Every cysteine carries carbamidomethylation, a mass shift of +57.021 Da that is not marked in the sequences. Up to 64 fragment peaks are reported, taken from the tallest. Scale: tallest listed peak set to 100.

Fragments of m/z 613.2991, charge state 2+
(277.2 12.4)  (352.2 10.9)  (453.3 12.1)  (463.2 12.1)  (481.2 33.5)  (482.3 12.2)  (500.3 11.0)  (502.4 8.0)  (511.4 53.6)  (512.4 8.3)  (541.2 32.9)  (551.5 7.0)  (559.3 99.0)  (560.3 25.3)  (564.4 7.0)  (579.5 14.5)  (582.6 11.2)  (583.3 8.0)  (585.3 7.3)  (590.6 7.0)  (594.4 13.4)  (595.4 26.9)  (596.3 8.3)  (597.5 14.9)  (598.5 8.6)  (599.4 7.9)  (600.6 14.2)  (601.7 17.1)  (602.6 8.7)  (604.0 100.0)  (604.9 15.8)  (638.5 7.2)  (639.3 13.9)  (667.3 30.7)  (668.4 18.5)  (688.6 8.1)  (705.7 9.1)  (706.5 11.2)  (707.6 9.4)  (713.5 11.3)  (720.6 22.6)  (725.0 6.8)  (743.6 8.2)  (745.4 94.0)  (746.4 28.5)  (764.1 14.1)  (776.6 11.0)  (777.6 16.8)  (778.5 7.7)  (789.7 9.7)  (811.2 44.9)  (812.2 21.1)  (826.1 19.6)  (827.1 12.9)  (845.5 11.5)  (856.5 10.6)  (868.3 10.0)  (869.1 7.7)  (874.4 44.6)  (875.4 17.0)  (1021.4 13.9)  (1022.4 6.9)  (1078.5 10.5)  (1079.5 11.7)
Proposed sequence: FGFEWPDSLK
Assignment confidence: secure, 99%
Also possible: none found
Chemical formula: C60H80N12O16
Calculated monoisotopic mass: 1224.5815 Da
Mass error: +1.7 ppm
Intensity explained: 52%
Cleavages seen: 6 of 9
Measured neutral mass: 1224.584 Da
Order taken from the database: P6-L9
Peak identities: precursor-H2O++ 604.0, y5 559.3, y6 745.4, y8++ 511.4, y7 874.4, b4 481.2, b5 667.3, y6 M+1 746.4, y5 M+1 560.3, y7 M+1 875.4, y8 1021.4, b4 M+1 482.3, a4 453.3, b4-H2O 463.2, b9 1079.5, b3 352.2, y9 1078.5, y8-H2O++ 502.4, y8 M+1 1022.4

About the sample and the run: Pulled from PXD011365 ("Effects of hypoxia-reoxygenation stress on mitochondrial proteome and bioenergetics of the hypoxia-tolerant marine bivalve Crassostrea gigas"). The sample was taken from Magallana gigas. The sample: material: gill mitochondria; extract: phosphoprotein-enriched mitochondrial proteins. Protease used: trypsin. Expect fragment mass errors of up to 0.5 m/z.